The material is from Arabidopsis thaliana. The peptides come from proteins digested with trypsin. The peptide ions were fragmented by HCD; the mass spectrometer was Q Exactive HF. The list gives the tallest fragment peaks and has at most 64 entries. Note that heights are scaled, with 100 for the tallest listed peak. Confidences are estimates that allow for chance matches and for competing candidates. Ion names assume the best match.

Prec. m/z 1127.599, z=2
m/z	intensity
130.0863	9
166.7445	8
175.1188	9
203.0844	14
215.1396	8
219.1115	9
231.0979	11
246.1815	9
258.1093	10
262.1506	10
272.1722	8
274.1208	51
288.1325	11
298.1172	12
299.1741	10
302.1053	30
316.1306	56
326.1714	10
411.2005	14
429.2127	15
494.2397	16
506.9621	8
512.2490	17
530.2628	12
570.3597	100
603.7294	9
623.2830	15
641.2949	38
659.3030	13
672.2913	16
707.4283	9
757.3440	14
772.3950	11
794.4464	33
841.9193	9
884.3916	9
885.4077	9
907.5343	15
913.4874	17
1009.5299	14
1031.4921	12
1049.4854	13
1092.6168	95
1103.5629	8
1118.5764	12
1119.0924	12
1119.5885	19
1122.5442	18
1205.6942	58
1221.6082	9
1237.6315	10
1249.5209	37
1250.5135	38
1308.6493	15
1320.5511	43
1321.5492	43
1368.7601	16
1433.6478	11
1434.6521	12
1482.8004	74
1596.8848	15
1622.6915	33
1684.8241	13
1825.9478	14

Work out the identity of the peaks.
130.0863 y1-NH3, 215.1396 LT internal, 231.0979 TE internal, 246.1815 y2, 288.1325 a2, 298.1172 b2-H2O, 316.1306 b2, 411.2005 b3-H2O, 429.2127 b3, 512.2490 b4-H2O, 530.2628 b4, 570.3597 y5, 641.2949 b5-H2O, 659.3030 b5, 707.4283 y6, 772.3950 b6, 794.4464 y7, 907.5343 y8, 913.4874 y16++, 1031.4921 b8-H2O, 1049.4854 b8, 1092.6168 y10, 1118.5764 prec-H2O++, 1119.0924 prec-NH3++, 1119.5885 prec-NH3++ isotope, 1205.6942 y11, 1368.7601 y12, 1482.8004 y13, 1684.8241 b14, 1825.9478 y16

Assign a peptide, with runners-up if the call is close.
EWLTEINYLGQLSHPNLVK - confident